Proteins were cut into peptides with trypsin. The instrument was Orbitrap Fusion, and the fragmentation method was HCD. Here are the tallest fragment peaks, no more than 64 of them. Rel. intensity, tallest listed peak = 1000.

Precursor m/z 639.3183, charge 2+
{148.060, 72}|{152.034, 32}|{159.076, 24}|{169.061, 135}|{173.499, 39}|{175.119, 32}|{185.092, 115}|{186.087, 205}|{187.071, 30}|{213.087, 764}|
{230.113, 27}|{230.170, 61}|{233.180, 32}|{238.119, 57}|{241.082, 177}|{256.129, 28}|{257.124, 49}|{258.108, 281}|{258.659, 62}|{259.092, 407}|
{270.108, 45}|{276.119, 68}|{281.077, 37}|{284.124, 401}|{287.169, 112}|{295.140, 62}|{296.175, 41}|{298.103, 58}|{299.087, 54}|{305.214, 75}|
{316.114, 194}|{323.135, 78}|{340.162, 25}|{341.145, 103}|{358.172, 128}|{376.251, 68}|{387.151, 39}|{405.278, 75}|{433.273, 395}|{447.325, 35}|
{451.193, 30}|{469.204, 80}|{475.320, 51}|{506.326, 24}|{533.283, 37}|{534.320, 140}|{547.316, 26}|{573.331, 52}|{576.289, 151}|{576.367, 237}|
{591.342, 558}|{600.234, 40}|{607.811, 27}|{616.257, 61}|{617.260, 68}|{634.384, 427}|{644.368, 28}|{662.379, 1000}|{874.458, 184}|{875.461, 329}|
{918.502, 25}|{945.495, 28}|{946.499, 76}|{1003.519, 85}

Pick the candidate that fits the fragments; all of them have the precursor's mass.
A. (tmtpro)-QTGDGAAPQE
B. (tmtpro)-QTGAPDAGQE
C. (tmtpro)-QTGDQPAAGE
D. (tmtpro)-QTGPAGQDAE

Answer: B

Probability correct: 99%
Explained peaks: 662.379 is b4 | 213.087 is internal PD | 591.342 is b3 | 634.384 is a4 | 259.092 is y2-NH3 | 284.124 is internal APD | 433.273 is b1 | 258.108 is y2-H2O | 186.087 is internal GQ | 316.114 is y3-NH3 | 874.458 is b6 | 534.320 is b2 | 185.092 is internal PD-CO | 341.145 is internal GAPD | 469.204 is internal PDAGQ | 305.214 is cleaved tag | 405.278 is a1 | 148.060 is y1 | 276.119 is y2 | 616.257 is y6 | 573.331 is b3-H2O | 257.124 is internal AGQ | 387.151 is y4-NH3 | 187.071 is internal DA | 945.495 is b7 | 644.368 is b4-H2O | 230.113 is internal TGA | 159.076 is internal TG | 506.326 is a2